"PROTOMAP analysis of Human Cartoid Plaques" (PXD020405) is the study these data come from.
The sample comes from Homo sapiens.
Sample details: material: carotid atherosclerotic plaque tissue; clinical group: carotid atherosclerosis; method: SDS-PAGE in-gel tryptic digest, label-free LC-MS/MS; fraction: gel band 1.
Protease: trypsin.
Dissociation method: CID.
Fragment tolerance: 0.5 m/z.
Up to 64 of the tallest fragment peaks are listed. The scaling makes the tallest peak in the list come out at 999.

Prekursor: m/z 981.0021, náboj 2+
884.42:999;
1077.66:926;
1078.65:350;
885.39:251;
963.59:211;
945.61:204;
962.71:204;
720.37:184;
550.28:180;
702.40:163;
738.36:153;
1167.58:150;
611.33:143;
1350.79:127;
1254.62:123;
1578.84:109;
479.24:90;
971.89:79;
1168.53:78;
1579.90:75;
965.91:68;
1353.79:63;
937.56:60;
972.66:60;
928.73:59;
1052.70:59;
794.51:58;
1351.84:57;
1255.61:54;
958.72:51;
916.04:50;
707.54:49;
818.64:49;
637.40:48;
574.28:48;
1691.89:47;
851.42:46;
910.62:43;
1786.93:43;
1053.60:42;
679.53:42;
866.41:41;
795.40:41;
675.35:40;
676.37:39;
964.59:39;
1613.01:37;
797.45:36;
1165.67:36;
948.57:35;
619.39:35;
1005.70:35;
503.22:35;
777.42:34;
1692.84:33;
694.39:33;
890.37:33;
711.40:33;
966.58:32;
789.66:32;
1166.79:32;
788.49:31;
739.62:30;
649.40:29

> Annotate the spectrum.
y4 at 611.33 | y6 +GE at 797.45 | y7 +S at 884.42 | y10 +PAD at 1167.58 | y11 +S at 1254.62 | y12 +V at 1353.79 | y14 +PQ at 1578.84 | y15 +L at 1691.89 | b6 at 707.54 | b7 +S at 794.51 | b9 +PA at 962.71 | b10 +D at 1077.66 | b13 +SGE at 1350.79 | b15 +YV at 1613.01 | b16 +C[Propionamide] at 1786.93 | y7-H2O at 866.41 | b7-NH3 at 777.42 | b9-NH3 at 945.61 | a6 at 679.53 | y7 13C at 885.39 | b10 13C at 1078.65 | y10 13C at 1168.53 | y11 13C at 1255.61 | b13 13C at 1351.84 | y14 13C at 1579.90 | y15 13C at 1692.84

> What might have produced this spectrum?
1) LRLPQVSPADSGEYVC[Propionamide]R, high